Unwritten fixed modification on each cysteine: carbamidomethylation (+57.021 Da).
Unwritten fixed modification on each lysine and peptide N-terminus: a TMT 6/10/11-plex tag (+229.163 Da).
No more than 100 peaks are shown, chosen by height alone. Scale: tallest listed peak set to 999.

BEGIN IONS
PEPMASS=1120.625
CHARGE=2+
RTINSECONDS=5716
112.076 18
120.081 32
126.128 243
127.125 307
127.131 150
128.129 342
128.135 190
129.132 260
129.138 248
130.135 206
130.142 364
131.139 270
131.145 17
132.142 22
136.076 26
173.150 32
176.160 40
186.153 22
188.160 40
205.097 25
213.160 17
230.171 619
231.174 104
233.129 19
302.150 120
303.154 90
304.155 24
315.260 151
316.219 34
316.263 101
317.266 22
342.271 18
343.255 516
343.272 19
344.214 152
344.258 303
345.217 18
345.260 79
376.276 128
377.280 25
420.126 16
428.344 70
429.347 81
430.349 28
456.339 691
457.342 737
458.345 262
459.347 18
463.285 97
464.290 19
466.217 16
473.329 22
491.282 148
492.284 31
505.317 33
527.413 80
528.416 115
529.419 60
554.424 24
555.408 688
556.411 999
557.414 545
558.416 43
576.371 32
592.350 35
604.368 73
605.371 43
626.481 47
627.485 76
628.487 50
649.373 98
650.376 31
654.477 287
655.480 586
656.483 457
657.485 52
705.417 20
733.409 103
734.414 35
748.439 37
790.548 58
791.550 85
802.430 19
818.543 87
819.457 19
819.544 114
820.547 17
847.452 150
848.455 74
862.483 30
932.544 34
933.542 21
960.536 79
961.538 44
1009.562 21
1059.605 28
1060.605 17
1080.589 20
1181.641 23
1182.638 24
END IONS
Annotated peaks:
- 376.276: y1
- 505.317: y2
- 592.350: y3
- 649.373: y4
- 748.439: y5
- 862.483: y6
- 1009.562: y7
- 1080.589: y8
- 1181.641: y9
- 344.214: b1
- 491.282: b2
- 604.368: b3
- 733.409: b4
- 847.452: b5
- 960.536: b6
- 1059.605: b7
- 316.219: a1
- 463.285: a2
- 576.371: a3
- 705.417: a4
- 819.457: a5
- 932.544: a6
- 120.081: immonium F
- 230.171: intact tag
- 126.128: reporter ion
- 127.125: reporter ion
- 127.131: reporter ion
- 128.129: reporter ion
- 128.135: reporter ion
- 129.132: reporter ion
- 129.138: reporter ion
- 130.135: reporter ion
- 130.142: reporter ion
- 131.139: reporter ion
- 131.145: reporter ion
- 132.142: reporter ion 13C
- 231.174: intact tag 13C
- 345.217: b1 13C
- 377.280: y1 13C
- 464.290: a2 13C
- 492.284: b2 13C
- 605.371: b3 13C
- 650.376: y4 13C
- 734.414: b4 13C
- 848.455: b5 13C
- 933.542: a6 13C
- 961.538: b6 13C
- 1060.605: b7 13C
- 1182.638: y9 13C
Best candidate: NFLENLVTAFNVGSEK, probability 99%
Modifications: only the fixed ones; Molecular formula: C96[13C]8H164N22[15N]2O30; Monoisotopic mass: 2239.2254 Da; Backbone bonds with an ion: 15 of 15; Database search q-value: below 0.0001; Protein match: Collagen alpha-1(XIV) chain (Col14a1, Q80X19); Location: 180-195; Species: Mus musculus; Measured neutral mass: 2239.235 Da

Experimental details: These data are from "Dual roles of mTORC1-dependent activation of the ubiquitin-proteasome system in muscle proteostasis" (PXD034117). This sample is of Mus musculus origin. Sample details: material: skeletal muscle. Proteins were digested with trypsin. Tandem mass spectra were obtained on Q Exactive HF.